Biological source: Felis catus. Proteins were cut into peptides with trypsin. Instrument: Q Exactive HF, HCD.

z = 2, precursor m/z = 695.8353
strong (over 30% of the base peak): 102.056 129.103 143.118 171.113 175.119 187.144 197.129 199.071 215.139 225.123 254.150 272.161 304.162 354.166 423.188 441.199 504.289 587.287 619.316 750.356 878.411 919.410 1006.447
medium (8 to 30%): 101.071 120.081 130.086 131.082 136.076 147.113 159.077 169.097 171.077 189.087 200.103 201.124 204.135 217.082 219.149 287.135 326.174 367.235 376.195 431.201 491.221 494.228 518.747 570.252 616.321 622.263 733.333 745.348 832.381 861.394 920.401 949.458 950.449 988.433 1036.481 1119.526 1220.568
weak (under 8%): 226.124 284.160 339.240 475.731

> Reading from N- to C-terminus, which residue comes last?
The residue is arginine (R).

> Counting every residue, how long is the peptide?
A total of 14 residues.

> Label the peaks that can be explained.
304.162 y2; 1006.447 y10; 171.113 b2; 102.056 E immonium; 272.161 b3; 143.118 a2; 254.150 b3-H2O; 175.119 y1; 919.410 y9; 745.348 y7; 832.381 y8; 287.135 y2-NH3; 1119.526 y11; 367.235 b4-H2O; 1220.568 y12; 570.252 y5-NH3; 988.433 y10-H2O

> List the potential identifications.
AVTLSSSGTPADER (90%)

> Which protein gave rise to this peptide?
PIPK domain-containing protein (PIP5K1C, A0ABI8AS82), residues 653 to 666.

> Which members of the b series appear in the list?
b2 and b3.

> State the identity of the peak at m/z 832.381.
You are looking at y8 at m/z 832.381, which corresponds to the last 8 residues (SGTPADER), charge 1+.

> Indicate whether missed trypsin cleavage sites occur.
It has none.